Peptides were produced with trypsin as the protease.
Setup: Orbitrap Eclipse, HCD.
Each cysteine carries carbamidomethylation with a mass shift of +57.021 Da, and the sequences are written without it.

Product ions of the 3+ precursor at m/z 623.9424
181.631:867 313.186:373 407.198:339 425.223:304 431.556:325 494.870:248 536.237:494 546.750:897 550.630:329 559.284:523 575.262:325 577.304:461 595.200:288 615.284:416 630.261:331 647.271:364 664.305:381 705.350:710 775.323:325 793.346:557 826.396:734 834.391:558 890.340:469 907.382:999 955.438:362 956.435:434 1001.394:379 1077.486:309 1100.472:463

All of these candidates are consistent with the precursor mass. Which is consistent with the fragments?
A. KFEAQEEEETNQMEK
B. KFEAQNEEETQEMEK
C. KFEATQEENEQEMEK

C, sequence KFEATQEENEQEMEK. b and y ion matches: 1 for A, 3 for B and 10 for C.

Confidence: firm
Assigned peaks: 407.198 y3, 536.237 y4, 559.284 b5-H2O, 577.304 b5, 647.271 y10++, 664.305 y5, 705.350 b6, 775.323 y6-H2O, 793.346 y6, 834.391 b7, 890.340 y7-NH3, 907.382 y7, 1077.486 b9